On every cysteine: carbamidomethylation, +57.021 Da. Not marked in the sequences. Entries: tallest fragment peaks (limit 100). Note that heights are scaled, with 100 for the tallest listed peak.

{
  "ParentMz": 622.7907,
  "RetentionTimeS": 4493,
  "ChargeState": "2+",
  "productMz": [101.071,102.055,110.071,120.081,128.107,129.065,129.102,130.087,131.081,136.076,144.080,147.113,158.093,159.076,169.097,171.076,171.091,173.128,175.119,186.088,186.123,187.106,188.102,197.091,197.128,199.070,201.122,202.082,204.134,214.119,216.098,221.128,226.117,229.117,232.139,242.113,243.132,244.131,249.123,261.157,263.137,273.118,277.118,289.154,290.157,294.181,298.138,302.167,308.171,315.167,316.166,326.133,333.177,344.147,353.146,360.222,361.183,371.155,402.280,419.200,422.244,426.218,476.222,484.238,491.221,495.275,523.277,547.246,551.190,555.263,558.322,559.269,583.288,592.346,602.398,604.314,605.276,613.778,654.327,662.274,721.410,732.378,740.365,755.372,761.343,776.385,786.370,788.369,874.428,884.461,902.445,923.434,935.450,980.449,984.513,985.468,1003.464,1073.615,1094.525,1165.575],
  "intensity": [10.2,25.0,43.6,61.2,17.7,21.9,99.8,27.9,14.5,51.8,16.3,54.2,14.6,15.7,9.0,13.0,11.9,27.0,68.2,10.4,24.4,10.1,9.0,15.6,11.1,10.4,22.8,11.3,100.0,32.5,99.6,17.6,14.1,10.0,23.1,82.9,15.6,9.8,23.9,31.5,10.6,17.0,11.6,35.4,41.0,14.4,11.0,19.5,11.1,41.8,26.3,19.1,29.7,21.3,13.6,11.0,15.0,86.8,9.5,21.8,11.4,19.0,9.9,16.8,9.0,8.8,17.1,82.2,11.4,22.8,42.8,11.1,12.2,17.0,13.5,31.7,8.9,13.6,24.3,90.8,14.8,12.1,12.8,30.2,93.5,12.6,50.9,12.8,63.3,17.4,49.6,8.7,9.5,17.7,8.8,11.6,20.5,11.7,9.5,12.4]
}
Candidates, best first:
- [+27.9949]-NVELVDGEEGR (confidence 85%)
Molecular formula: C50H81N15O22
Mass error: -1.0 ppm
Matched intensity: 28%
Neutral mass: 1243.567 Da
Fragment annotation: 175.119 [y1], 232.139 [y2], 361.183 [y3], 547.246 [y5], 662.274 [y6], 761.343 [y7], 874.428 [y8], 1003.464 [y9], 242.113 [b2], 371.155 [b3], 484.238 [b4], 158.093 [y1-NH3], 985.468 [y9-H2O], 353.146 [b3-H2O], 214.119 [a2], 102.055 [immonium E]

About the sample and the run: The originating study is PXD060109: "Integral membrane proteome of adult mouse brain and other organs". The sample is from Mus musculus. Conditions of this sample: genotype: wild type; material: heart; extract: integral membrane fraction (carbonate-extracted); time: adult. The protease used was trypsin.